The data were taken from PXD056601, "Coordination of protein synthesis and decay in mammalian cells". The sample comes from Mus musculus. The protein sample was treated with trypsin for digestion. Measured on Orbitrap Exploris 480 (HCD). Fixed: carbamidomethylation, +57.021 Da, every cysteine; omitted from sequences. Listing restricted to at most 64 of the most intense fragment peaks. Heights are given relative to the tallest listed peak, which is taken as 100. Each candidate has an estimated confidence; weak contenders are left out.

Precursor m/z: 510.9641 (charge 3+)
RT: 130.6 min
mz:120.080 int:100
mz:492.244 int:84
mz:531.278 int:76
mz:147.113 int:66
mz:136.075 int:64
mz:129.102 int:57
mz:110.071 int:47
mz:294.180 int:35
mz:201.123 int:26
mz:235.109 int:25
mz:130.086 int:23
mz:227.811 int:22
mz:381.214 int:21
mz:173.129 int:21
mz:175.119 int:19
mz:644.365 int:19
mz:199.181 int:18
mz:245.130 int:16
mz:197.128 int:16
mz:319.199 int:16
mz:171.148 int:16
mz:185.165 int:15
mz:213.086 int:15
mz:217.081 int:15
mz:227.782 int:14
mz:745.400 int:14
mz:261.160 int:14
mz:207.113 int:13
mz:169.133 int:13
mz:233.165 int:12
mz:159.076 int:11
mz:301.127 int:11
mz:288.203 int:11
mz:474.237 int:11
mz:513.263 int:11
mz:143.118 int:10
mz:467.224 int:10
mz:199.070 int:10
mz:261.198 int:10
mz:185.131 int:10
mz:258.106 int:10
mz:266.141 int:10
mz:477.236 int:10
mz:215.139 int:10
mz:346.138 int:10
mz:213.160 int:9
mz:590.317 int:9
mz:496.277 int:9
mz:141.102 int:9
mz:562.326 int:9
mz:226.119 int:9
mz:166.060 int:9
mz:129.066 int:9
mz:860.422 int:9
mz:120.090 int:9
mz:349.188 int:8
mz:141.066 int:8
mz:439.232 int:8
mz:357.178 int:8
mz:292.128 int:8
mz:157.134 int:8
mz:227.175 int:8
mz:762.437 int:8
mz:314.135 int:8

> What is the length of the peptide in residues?
14 residues in total.

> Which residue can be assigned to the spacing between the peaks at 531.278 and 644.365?
The separation is 113.087, consistent with leucine or isoleucine (L/I) at residue mass 113.084.

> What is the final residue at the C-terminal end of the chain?
It is lysine (K).

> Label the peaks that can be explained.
[(147.113, "y1 +K"), (319.199, "y3 +TA"), (531.278, "y5 +PD"), (266.141, "y5^2+"), (644.365, "y6 +L"), (261.160, "b2 +IF"), (477.236, "b4 +SE"), (590.317, "b5 +L"), (129.102, "y1-18"), (130.086, "y1-17"), (201.123, "y2-17"), (513.263, "y5-18"), (233.165, "a2"), (562.326, "a5"), (314.135, "int. PDT"), (120.080, "immonium F")]

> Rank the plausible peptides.
IFSELLALLPDTAK, probability 99%